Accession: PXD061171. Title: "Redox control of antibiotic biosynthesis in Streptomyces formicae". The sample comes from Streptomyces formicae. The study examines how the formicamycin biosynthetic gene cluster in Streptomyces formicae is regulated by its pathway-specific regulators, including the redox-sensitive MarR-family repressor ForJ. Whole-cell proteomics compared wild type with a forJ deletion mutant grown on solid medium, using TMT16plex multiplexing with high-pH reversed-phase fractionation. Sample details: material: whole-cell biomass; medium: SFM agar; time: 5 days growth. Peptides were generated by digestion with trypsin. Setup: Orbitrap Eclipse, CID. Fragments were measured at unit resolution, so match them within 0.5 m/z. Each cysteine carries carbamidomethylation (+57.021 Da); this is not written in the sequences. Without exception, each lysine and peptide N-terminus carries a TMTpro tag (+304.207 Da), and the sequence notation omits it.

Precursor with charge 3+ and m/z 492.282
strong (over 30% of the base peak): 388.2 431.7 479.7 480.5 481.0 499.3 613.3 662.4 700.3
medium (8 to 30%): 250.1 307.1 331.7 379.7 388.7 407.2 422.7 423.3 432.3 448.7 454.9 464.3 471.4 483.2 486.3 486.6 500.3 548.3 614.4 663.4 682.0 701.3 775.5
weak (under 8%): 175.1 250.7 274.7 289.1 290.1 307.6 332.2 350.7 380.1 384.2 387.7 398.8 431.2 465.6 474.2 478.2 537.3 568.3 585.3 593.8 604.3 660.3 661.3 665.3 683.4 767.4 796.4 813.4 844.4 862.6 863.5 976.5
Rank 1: SGVNLSNPINR (near certain, 99%)
Molecular formula: C56[13C]7H108N18[15N]2O20; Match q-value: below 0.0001; Protein match: UPF0182 protein KY5_5326 (KY5_5326, A0A291QFT9); Protein positions: 523-533; Protein's organism: Streptomyces formicae; Neutral mass: 1473.824 Da; Order not fixed by the main ion series: S1-V3
Peak identities:
y1+: 175.1
y4++: 250.1
y2+: 289.1
y5++: 307.1
b4++: 331.7
y6++: 350.7
b5-H2O++ or b5-NH3++: 379.7
y3-H2O+: 384.2
b5++: 388.2
y7++: 407.2
b6-H2O++: 422.7
b2-H2O+: 431.2
b6++: 431.7
y8++: 464.3
b7-H2O++: 479.7
prec-H2O+++: 486.3
y4+: 499.3
y4+ iso1: 500.3
b8++: 537.3
b3+: 548.3
b9++: 593.8
y5+: 613.3
y5+ iso1: 614.4
b4+: 662.4
b4+ iso1: 663.4
y6+: 700.3
y6+ iso1: 701.3
b5+: 775.5
y7-NH3+: 796.4
y7+: 813.4
b6+: 862.6
b6+ iso1: 863.5
b7+: 976.5